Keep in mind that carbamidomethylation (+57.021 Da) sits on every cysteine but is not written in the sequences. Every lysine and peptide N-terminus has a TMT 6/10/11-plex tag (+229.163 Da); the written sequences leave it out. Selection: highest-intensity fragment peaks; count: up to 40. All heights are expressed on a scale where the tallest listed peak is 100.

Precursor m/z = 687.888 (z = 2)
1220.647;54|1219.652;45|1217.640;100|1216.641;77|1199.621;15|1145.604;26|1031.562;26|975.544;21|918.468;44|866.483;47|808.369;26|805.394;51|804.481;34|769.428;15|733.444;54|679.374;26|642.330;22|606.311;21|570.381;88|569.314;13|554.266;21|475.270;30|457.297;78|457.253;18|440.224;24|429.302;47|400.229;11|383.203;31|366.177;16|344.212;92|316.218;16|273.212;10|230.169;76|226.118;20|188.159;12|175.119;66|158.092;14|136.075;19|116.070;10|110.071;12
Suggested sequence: NIIYANGPQR - 99%
Mods: only the fixed ones
Formula: C58[13C]4H100N17[15N]O17
Intensity explained: 60%
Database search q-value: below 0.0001
Species: Drosophila melanogaster
Order not shown by the fragments: P8-Q9
Assigned peaks:
136.075  immonium Y
158.092  y1-NH3
175.119  y1
226.118  int PQ
230.169  whole tag
316.218  a1
344.212  b1
383.203  y3-NH3
400.229  y3
429.302  a2
440.224  y4-NH3
457.253  y4
457.297  b2
554.266  y5-NH3
570.381  b3
642.330  y6
679.374  p-NH3++
733.444  b4
804.481  b5
805.394  y7
975.544  b7
1031.562  y9

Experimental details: The sample is from Drosophila melanogaster. The sample: material: embryos; time: 18-24 h after egg laying; extract: anti-HA immunoprecipitation; mixed conditions: BRWD3-HA IP and Oregon-R control IP, 3 replicates each. The peptides come from proteins digested with trypsin. The instrument in this experiment was Orbitrap Fusion; ions were fragmented by HCD.